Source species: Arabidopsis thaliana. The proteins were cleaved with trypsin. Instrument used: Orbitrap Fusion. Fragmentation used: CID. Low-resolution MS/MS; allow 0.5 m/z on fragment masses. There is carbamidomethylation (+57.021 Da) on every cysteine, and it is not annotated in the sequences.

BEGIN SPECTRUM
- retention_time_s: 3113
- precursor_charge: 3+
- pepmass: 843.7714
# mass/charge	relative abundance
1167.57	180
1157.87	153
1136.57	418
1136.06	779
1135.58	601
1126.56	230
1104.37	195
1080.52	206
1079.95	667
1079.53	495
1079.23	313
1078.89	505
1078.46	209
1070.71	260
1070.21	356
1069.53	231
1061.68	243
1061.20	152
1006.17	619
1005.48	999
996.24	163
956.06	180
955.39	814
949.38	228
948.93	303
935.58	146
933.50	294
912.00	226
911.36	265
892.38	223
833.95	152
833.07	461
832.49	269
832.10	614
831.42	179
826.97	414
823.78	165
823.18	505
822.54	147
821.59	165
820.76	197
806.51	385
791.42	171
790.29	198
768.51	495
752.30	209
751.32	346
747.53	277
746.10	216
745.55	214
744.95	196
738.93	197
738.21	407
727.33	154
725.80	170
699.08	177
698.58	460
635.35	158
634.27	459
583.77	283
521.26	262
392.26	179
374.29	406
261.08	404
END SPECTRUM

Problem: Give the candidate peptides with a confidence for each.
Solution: LFLFTSKPEATQSM(ox)GQILESSAK
Certainty: 99%

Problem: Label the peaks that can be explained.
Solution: 392.26 (y4), 634.27 (y6), 747.53 (y7), 1079.53 (y10), 583.77 (y11++), 698.58 (y13++), 911.36 (y17++), 1078.89 (y20++), 261.08 (b2), 374.29 (b3), 725.80 (b13++), 892.38 (b16++), 948.93 (b17++), 521.26 (y5 or b4), 1005.48 (y19++ or b18++), 1069.53 (b19++ or y20-H2O++), 635.35 (y6 isotope)